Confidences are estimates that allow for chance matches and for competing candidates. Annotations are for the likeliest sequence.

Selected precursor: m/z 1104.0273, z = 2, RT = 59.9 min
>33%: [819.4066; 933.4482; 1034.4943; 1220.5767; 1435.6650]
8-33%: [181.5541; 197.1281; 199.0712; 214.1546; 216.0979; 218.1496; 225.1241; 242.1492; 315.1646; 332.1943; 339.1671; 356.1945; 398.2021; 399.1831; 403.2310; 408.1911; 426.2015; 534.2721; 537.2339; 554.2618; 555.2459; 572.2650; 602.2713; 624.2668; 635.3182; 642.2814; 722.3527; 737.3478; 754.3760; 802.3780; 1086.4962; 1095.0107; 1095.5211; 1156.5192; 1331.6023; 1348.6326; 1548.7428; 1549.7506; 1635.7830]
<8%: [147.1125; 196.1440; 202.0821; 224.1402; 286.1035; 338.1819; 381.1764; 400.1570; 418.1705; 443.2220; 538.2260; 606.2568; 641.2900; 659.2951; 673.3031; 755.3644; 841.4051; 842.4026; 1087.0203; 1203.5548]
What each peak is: y1 147.1125, y2 218.1496, y3 332.1943, y4 403.2310, y5 534.2721, y6 635.3182, y7 722.3527, y8 819.4066, y9 933.4482, y10 1034.4943, y11 1220.5767, y12 1348.6326, y13 1435.6650, y14 1548.7428, y15 1635.7830, b2 242.1492, b3 356.1945, b4 443.2220, b5 572.2650, b6 659.2951, y3-NH3 315.1646, y8-NH3 802.3780, y11-NH3 1203.5548, y11-NH3++ 602.2713, y12-NH3 1331.6023, b2-H2O 224.1402, b2-NH3 225.1241, b3-H2O 338.1819, b3-NH3 339.1671, b4-NH3 426.2015, b5-H2O 554.2618, b5-NH3 555.2459, b6-H2O 641.2900, b6-NH3 642.2814, b7-H2O 754.3760, b7-NH3 755.3644, b8-H2O 841.4051, b8-NH3 842.4026, b10-NH3 1156.5192, a2 214.1546, parent-H2O++ 1095.0107, parent-NH3++ 1095.5211, internal NS 202.0821, internal SQ 216.0979, y14 M+1 1549.7506
First choice: QLNSESLSQWTNPSTMANAK [firm]
PTMs: none | Monoisotopic mass: 2206.0324 Da | Error: +3.4 ppm | Matched intensity: 79% | Backbone bonds with an ion: 18 of 19 | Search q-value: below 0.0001 | Protein: Serpin B5 (SERPINB5, P36952) | Residues whose order the peaks leave open: Q1-L2

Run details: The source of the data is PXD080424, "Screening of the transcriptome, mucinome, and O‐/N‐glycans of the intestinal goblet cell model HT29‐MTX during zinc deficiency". The sample analysed here came from Homo sapiens. Cleaved with trypsin. Acquisition: HCD on Orbitrap Eclipse.